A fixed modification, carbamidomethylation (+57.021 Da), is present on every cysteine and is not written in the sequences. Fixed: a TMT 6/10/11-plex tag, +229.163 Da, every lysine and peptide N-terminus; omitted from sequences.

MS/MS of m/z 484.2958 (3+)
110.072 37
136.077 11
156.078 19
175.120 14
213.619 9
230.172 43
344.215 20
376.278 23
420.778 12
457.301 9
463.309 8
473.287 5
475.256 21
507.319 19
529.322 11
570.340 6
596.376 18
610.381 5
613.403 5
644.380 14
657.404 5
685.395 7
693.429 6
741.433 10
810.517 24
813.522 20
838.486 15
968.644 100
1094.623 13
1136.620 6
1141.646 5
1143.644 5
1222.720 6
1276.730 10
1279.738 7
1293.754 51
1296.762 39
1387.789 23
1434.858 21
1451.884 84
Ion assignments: y1 (376.278) | y2 (507.319) | y3 (644.380) | y4 (741.433) | y5 (838.486) | b1 (344.215) | b2 (457.301) | b3 (613.403) | b3-NH3 (596.376) | b4-NH3 (693.429) | imm. H (110.072) | tag ion (230.172)
Rank 1: NIRPPHMK
Estimated confidence: 99%
Alternative assignments: n/a
PTMs: only the fixed ones; Calculated mass: 1449.8644 Da; Share of listed intensity explained: 29%; Bonds covered: 7 of 7; Protein: Cocaine esterase (CES2, O00748); Location: 447-454; Neutral mass: 1449.866 Da

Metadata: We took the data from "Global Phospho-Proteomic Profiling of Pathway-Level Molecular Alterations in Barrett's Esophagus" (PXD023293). Organism(s): Homo sapiens. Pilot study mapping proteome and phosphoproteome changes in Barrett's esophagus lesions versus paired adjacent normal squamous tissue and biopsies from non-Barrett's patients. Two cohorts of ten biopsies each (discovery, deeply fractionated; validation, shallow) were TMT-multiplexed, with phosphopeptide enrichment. Sample details: material: esophageal biopsy; multiplexed: Barrett's esophagus, paired adjacent normal and non-Barrett's control biopsies. Protein digestion was performed with trypsin. Recorded on Q Exactive HF-X. These are deconvoluted peaks, so an ion of higher charge, the precursor included, can appear at its 1+ m/z.